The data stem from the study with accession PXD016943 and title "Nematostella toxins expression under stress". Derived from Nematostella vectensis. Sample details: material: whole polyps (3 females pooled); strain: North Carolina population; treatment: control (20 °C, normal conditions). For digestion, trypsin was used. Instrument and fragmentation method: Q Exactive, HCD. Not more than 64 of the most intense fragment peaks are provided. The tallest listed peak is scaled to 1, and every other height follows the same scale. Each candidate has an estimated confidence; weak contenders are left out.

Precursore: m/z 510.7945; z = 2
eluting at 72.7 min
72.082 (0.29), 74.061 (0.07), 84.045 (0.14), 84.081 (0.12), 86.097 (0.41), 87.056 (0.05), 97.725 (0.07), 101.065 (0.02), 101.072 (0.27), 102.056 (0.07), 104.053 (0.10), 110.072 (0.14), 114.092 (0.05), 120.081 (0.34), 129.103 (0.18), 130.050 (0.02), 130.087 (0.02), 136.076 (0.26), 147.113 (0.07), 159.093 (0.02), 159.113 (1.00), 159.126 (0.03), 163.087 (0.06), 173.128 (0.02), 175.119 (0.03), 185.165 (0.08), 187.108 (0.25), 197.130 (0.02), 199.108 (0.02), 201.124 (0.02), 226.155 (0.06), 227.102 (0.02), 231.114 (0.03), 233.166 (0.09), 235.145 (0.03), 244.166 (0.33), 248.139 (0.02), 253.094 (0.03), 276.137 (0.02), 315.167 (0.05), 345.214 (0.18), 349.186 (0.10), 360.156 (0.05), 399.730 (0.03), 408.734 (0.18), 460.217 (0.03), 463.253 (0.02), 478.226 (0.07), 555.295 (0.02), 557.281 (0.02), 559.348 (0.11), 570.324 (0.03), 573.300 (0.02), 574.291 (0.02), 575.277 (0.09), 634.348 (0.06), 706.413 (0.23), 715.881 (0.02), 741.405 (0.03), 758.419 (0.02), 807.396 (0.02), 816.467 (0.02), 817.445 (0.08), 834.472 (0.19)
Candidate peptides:
#1 SVQFTLTPK (near certain, 99%)
Mods: none
Chemical formula: C47H77N11O14
Calculated monoisotopic mass: 1019.5651 Da
Intensity explained: 71%
Cleavages seen: 6 of 8
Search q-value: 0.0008
Protein match: Alpha-2-macroglobulin domain-containing protein (NEMVEDRAFT_v1g129727, A7SSC0)
Precursor neutral mass: 1019.574 Da
Identified fragments:
imm(V) 72.08
imm(T) 74.06
imm(Q-NH3) 84.05
imm(K-NH3) 84.08
imm(L/I) 86.10
imm(Q) 101.07
imm(F) 120.08
y1-H2O 129.10
y1-NH3 130.09
y1 147.11
a2 159.11
b2 187.11
TP internal 199.11
y2-H2O 226.16
y2 244.17
b3 315.17
y3 345.21
y7-H2O++ 408.73
FTLT internal 463.25
y5 559.35
y6 706.41
y7-H2O 816.47
y7-NH3 817.45
y7 834.47